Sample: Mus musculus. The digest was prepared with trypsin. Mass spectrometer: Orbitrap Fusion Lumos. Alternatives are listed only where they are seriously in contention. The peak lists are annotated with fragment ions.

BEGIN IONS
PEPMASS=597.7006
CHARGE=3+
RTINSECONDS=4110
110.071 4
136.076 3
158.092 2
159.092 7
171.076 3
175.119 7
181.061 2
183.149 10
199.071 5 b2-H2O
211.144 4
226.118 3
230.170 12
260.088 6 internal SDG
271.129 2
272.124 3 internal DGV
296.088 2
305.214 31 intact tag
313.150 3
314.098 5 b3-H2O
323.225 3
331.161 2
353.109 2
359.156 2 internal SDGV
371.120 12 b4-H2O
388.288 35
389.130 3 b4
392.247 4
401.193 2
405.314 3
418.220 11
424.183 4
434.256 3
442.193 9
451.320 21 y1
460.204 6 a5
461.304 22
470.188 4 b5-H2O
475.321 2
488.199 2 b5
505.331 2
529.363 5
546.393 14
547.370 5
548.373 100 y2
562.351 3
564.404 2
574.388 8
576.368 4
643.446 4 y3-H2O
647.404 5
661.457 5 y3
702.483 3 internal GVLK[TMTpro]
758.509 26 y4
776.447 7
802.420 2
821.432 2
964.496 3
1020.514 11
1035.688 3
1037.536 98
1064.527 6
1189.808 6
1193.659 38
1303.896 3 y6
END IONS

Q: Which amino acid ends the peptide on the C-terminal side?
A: That is lysine (K).

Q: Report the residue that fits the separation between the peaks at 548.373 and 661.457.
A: A difference of 113.084 is observed; it matches leucine or isoleucine (L/I), residue mass 113.084.

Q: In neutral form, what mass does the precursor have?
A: The neutral mass is 1790.080 Da, from (m/z − 1.00728) × 3.

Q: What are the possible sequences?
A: ESDGVLK[TMTpro]PLPK[TMTpro]
How sure: 0.99